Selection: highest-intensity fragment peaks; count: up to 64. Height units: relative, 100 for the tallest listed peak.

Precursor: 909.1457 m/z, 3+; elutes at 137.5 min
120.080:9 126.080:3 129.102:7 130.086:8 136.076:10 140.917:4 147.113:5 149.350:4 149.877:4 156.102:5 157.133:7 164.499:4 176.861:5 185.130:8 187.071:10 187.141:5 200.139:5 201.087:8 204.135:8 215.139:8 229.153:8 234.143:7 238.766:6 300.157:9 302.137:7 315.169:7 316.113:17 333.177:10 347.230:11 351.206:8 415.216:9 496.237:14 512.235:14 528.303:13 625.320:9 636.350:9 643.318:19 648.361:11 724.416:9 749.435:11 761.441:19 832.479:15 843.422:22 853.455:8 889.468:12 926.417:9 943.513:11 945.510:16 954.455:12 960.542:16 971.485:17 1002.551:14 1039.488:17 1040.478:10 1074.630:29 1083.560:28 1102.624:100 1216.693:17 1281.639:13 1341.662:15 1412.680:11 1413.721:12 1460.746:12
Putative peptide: IAETLLTEETLVAEQIQSLFYEGK
Match probability: 99%
Modifications: none
Monoisotopic mass: 2724.4109 Da
Precursor error: +1.6 ppm
Precursor neutral mass: 2724.415 Da
Termini: one end was not made by the enzyme
Order taken from the database: I1-A2, E3-T4, L6-V12, E14-I16, S18-L19
Ions assigned: immonium F 120.080, y1-H2O 129.102, y1-NH3 130.086, immonium Y 136.076, y1 147.113, a2 157.133, b2 185.130, y2 204.135, int VAE 300.157, int AET 302.137, y3-H2O 315.169, y3 333.177, b4 415.216, y4 496.237, b5 528.303, y5 643.318, b7-H2O 724.416, y7 843.422, b8-H2O 853.455, y8-NH3 954.455, y8 971.485, b10-H2O 1083.560, y11 1341.662, y12 1412.680

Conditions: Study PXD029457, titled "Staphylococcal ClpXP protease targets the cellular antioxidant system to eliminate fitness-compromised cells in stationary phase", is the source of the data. Origin (species): Staphylococcus aureus. For digestion, trypsin was used. The instrument used was Orbitrap Fusion Lumos.